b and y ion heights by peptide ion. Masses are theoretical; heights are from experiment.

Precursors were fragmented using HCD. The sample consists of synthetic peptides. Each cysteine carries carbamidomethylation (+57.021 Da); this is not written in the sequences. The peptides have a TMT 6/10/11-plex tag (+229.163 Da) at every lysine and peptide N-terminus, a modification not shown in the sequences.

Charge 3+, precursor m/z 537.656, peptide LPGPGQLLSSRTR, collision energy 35
pic 175.119 intensité 14 y1
pic 260.154 intensité 1 y4++
pic 276.167 intensité 3 y2
pic 303.670 intensité 3 y5++
pic 343.254 intensité 39 b1
pic 360.212 intensité 4 y6++
pic 416.754 intensité 3 y7++
pic 497.328 intensité 32 b3
pic 519.300 intensité 3 y4
pic 557.820 intensité 8 y10++
pic 586.331 intensité 8 y11++
pic 606.332 intensité 11 y5
pic 634.857 intensité 100 y12++
pic 651.403 intensité 12 b5
pic 668.401 intensité 4 b11++
pic 718.925 intensité 6 b12++
pic 719.416 intensité 14 y6
pic 779.461 intensité 24 b6
pic 832.500 intensité 4 y7
pic 892.545 intensité 8 b7
pic 1017.580 intensité 1 y9

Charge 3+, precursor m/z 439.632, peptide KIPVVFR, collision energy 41
pic 175.119 intensité 82 y1
pic 294.218 intensité 75 b1++
pic 309.192 intensité 1 y5++
pic 322.187 intensité 14 y2
pic 350.760 intensité 100 b2++
pic 399.286 intensité 22 b3++
pic 421.256 intensité 18 y3
pic 448.820 intensité 69 b4++
pic 498.355 intensité 14 b5++
pic 520.324 intensité 14 y4
pic 587.428 intensité 16 b1
pic 617.377 intensité 71 y5
pic 700.512 intensité 6 b2
pic 730.461 intensité 17 y6
pic 896.633 intensité 2 b4

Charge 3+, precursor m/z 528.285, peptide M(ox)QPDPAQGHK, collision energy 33
pic 257.171 intensité 14 y2++
pic 285.682 intensité 9 y3++
pic 349.711 intensité 9 y4++
pic 376.276 intensité 16 y1
pic 385.230 intensité 4 y5++
pic 433.756 intensité 100 y6++
pic 505.264 intensité 10 b2
pic 513.335 intensité 9 y2
pic 539.796 intensité 3 y8++
pic 570.356 intensité 30 y3
pic 698.415 intensité 7 y4
pic 717.344 intensité 45 b4
pic 769.452 intensité 2 y5
pic 866.505 intensité 3 y6
pic 885.434 intensité 10 b6
pic 1013.492 intensité 3 b7

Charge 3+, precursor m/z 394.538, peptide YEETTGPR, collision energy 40
pic 175.119 intensité 100 y1
pic 266.148 intensité 3 y5++
pic 272.172 intensité 12 y2
pic 329.193 intensité 23 y3
pic 430.241 intensité 21 y4
pic 522.276 intensité 22 b2
pic 531.289 intensité 11 y5
pic 651.319 intensité 3 b3
pic 660.331 intensité 4 y6

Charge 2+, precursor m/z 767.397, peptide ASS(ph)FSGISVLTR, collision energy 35
pic 175.119 intensité 100 y1
pic 276.167 intensité 19 y2
pic 301.207 intensité 92 b1
pic 373.232 intensité 5 y7++
pic 388.239 intensité 37 b2
pic 389.251 intensité 23 y3
pic 488.319 intensité 10 y4
pic 555.238 intensité 2 b3
pic 575.351 intensité 19 y5
pic 745.457 intensité 20 y7
pic 789.338 intensité 3 b5
pic 832.489 intensité 18 y8
pic 846.360 intensité 8 b6
pic 979.557 intensité 31 y9
pic 1359.676 intensité 2 b11

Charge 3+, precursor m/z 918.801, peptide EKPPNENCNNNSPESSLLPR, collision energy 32
pic 175.119 intensité 12 y1
pic 272.172 intensité 59 y2
pic 358.739 intensité 35 b2++
pic 359.213 intensité 18 b1
pic 385.256 intensité 18 y3
pic 407.265 intensité 12 b3++
pic 449.753 intensité 6 y8++
pic 498.340 intensité 6 y4
pic 512.813 intensité 24 b5++
pic 577.335 intensité 35 b6++
pic 585.372 intensité 12 y5
pic 634.356 intensité 29 b7++
pic 672.404 intensité 29 y6
pic 714.371 intensité 29 b8++
pic 716.471 intensité 41 b2
pic 771.393 intensité 41 b9++
pic 828.414 intensité 47 b10++
pic 885.436 intensité 53 b11++
pic 898.499 intensité 100 y8
pic 928.952 intensité 59 b12++
pic 985.531 intensité 35 y9
pic 1019.966 intensité 24 y18++
pic 1041.999 intensité 12 b14++
pic 1099.574 intensité 24 y10
pic 1153.662 intensité 6 b6
pic 1185.573 intensité 6 b17++
pic 1198.595 intensité 12 y19++
pic 1213.617 intensité 12 y11
pic 1242.115 intensité 6 b18++
pic 1290.642 intensité 12 b19++
pic 1327.660 intensité 12 y12

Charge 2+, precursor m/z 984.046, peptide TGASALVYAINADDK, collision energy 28
pic 331.218 intensité 14 b1
pic 376.276 intensité 72 y1
pic 388.239 intensité 4 b2
pic 459.276 intensité 20 b3
pic 491.303 intensité 51 y2
pic 546.308 intensité 16 b4
pic 606.330 intensité 9 y3
pic 617.346 intensité 31 b5
pic 677.367 intensité 11 y4
pic 730.430 intensité 45 b6
pic 791.410 intensité 30 y5
pic 829.498 intensité 54 b7
pic 904.494 intensité 19 y6
pic 975.531 intensité 100 y7
pic 992.561 intensité 35 b8
pic 1063.599 intensité 22 b9
pic 1138.594 intensité 38 y8
pic 1176.683 intensité 18 b10
pic 1237.663 intensité 20 y9
pic 1290.725 intensité 5 b11
pic 1350.747 intensité 10 y10
pic 1361.763 intensité 4 b12
pic 1421.784 intensité 7 y11
pic 1476.790 intensité 12 b13
pic 1508.816 intensité 3 y12
pic 1591.817 intensité 9 b14
pic 1636.874 intensité 4 y14

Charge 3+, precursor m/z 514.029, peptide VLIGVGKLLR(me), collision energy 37
pic 189.135 intensité 100 y1
pic 302.219 intensité 4 y2
pic 329.239 intensité 41 b1
pic 415.295 intensité 15 y5++
pic 442.323 intensité 42 b2
pic 464.829 intensité 4 y6++
pic 493.340 intensité 24 y7++
pic 549.882 intensité 35 y8++
pic 555.407 intensité 19 b3
pic 563.392 intensité 67 b7++
pic 606.424 intensité 79 y9++
pic 612.428 intensité 29 b4
pic 619.934 intensité 70 b8++
pic 676.476 intensité 54 b9++
pic 711.497 intensité 6 b5
pic 768.518 intensité 2 b6
pic 829.582 intensité 10 y5
pic 928.651 intensité 2 y6
pic 985.672 intensité 12 y7
pic 1098.756 intensité 4 y8
pic 1211.840 intensité 3 y9

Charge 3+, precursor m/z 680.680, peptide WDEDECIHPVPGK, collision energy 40
pic 265.679 intensité 9 y3++
pic 376.276 intensité 19 y1
pic 416.250 intensité 7 b1
pic 433.297 intensité 15 y2
pic 530.350 intensité 100 y3
pic 531.276 intensité 13 b2
pic 629.418 intensité 7 y4
pic 660.319 intensité 9 b3
pic 726.471 intensité 10 y5
pic 775.346 intensité 29 b4
pic 904.389 intensité 21 b5
pic 1064.419 intensité 20 b6
pic 1177.503 intensité 4 b7